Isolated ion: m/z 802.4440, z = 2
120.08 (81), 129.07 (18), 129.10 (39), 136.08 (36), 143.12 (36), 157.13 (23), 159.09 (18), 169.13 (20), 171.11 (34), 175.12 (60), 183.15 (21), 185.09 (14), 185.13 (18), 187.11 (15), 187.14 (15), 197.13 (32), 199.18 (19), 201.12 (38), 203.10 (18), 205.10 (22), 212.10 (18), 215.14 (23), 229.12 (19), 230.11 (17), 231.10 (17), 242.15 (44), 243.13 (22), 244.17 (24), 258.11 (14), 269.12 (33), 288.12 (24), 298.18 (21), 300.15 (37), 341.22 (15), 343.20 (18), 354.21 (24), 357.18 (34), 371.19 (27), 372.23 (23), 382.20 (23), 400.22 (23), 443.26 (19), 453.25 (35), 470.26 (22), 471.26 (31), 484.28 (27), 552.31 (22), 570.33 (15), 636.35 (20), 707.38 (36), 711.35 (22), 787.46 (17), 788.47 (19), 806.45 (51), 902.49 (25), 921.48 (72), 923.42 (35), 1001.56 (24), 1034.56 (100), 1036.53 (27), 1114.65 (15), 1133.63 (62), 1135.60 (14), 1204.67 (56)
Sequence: GATGLAVIDVATNVFR (confidence 99%)
Modifications: none
Formula: C71H118N20O22
Calculated monoisotopic mass: 1602.8730 Da
Explained intensity: 58%
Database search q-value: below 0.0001
Neutral mass: 1602.873 Da
Termini: one end was not made by the enzyme
Order not shown by the fragments: G1-A2, G4-L5, T12-F15
Peak identities: 120.08 imm F, 129.07 b2, 143.12 int. GL-CO, 157.13 int. LA-CO, 171.11 int. GL, 175.12 y1, 185.13 int. LA, 201.12 int. ID-CO, 212.10 b3-H2O, 229.12 int. ID, 230.11 b3, 242.15 int. GLA, 269.12 b4-H2O, 341.22 int. GLAV, 343.20 int. ATGL, 372.23 a5, 382.20 b5-H2O, 400.22 b5, 443.26 a6, 453.25 b6-H2O, 471.26 b6, 552.31 b7-H2O, 570.33 b7, 636.35 y5, 707.38 y6, 806.45 y7, 921.48 y8, 1034.56 y9, 1133.63 y10, 1204.67 y11

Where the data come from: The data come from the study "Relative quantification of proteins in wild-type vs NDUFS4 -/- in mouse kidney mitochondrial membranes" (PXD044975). The sample was taken from Mus musculus. Conditions of this sample: material: kidney mitochondrial membranes; genotype: wild type; health: healthy; time: age 4-5 weeks. Peptides were produced with trypsin as the protease. Acquired on Q Exactive HF with HCD.